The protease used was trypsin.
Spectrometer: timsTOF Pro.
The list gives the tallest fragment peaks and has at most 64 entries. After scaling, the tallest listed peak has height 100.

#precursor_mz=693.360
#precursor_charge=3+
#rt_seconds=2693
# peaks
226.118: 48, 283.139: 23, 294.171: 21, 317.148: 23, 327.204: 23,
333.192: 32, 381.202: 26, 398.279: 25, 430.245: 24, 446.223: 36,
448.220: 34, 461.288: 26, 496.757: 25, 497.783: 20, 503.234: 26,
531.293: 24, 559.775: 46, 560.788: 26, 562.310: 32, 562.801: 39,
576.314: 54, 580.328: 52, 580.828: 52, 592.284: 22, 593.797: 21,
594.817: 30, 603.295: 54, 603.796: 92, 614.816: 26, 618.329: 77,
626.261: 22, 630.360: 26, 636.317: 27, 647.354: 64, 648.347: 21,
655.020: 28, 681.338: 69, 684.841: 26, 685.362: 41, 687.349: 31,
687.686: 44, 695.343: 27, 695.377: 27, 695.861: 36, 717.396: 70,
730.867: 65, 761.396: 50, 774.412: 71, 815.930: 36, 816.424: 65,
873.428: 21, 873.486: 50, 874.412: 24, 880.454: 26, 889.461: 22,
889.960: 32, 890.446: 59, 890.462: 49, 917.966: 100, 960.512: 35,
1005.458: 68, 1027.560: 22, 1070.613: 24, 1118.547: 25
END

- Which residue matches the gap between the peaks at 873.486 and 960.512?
  A residue mass of 87.032, that of serine (S), matches the observed gap of 87.026.

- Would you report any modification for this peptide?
  None to report.

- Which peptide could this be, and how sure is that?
  1) DKGFGIVGVSLDENADKWK 99%

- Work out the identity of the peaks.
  {"917.966": "y17^2", "618.329": "b6", "774.412": "b8", "717.396": "b7", "681.338": "y12^2", "1005.458": "y8", "816.424": "y15^2+i", "730.867": "y13^2", "647.354": "y5", "890.446": "y7", "576.314": "y4", "603.295": "y10^2", "873.486": "b9", "761.396": "y6", "890.462": "y16^2+2i", "226.118": "b2-H2O", "559.775": "y9^2", "687.686": "parent-NH3^3", "815.930": "y15^2", "960.512": "b10", "448.220": "b4", "333.192": "y2", "889.960": "y16^2+i", "687.349": "parent-H2O^3", "594.817": "b12^2", "655.020": "y18^3", "503.234": "y8^2", "381.202": "y6^2", "461.288": "y3", "880.454": "y16-H2O^2", "1118.547": "y9", "283.139": "b3-H2O", "327.204": "int GIVG", "889.461": "y16^2", "873.428": "b17^2"}